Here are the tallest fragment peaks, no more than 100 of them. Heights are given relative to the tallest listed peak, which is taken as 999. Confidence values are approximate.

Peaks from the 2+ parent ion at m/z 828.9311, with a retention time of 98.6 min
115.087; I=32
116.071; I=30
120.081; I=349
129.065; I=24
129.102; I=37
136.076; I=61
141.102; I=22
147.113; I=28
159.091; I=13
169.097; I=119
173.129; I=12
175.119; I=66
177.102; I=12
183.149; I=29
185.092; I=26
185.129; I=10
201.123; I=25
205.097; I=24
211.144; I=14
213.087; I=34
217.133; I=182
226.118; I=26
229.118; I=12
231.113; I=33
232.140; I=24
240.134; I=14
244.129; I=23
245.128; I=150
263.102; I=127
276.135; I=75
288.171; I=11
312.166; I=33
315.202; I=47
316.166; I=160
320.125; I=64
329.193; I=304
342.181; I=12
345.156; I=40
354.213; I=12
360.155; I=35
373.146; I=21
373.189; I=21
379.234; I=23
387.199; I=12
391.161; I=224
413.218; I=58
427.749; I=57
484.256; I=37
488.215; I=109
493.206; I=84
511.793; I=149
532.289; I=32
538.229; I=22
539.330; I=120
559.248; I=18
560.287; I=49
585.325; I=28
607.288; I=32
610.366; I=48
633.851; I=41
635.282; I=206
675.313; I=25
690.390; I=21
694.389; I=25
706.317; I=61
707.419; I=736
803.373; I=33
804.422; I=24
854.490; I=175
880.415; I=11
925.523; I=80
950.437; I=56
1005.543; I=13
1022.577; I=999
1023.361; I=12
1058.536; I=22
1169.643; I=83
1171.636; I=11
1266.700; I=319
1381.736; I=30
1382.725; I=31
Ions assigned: 120.081 = imm. F, 129.065 = b2, 141.102 = PA-CO internal, 169.097 = PA internal, 175.119 = y1, 177.102 = GF-CO internal, 183.149 = PI-CO internal, 185.092 = DP-CO internal, 205.097 = GF internal, 211.144 = PI internal, 213.087 = DP internal, 217.133 = PF-CO internal, 232.140 = y2, 245.128 = PF internal, 263.102 = FD internal, 276.135 = b3, 312.166 = y3-NH3, 316.166 = FPA internal, 320.125 = GFD internal, 329.193 = y3, 342.181 = PFP internal, 360.155 = FDP internal, 373.146 = b4-H2O, 379.234 = PAPI internal, 387.199 = AFPA internal, 391.161 = b4, 413.218 = PFPA internal, 427.749 = y8^2, 484.256 = PAFPA internal, 488.215 = b5, 511.793 = y10^2, 539.330 = y5, 560.287 = PFPAF internal, 585.325 = y11^2, 607.288 = a6, 610.366 = y6, 633.851 = y12^2, 635.282 = b6, 690.390 = y7-NH3, 707.419 = y7, 803.373 = b8, 854.490 = y8, 925.523 = y9, 950.437 = b9, 1005.543 = y10-NH3, 1022.577 = y10, 1169.643 = y11, 1266.700 = y12, 1381.736 = y13
Best candidate: AGFDPFPAFPAPIPGR - secure, 99%
Modifications: none; Chemical formula: C81H113N19O19; Monoisotopic mass: 1655.8460 Da; Bond coverage: 13 of 15; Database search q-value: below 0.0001; Protein's organism: Paracoccus denitrificans; Observed mass: 1655.848 Da; Stretches of unproven order: A1-G2, P12-I13

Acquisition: Sampled organism(s): Paracoccus denitrificans SD1. Sample conditions: material: cells. Proteins were cut into peptides with trypsin. The spectra come from Orbitrap Exploris 480, and fragmentation was by HCD.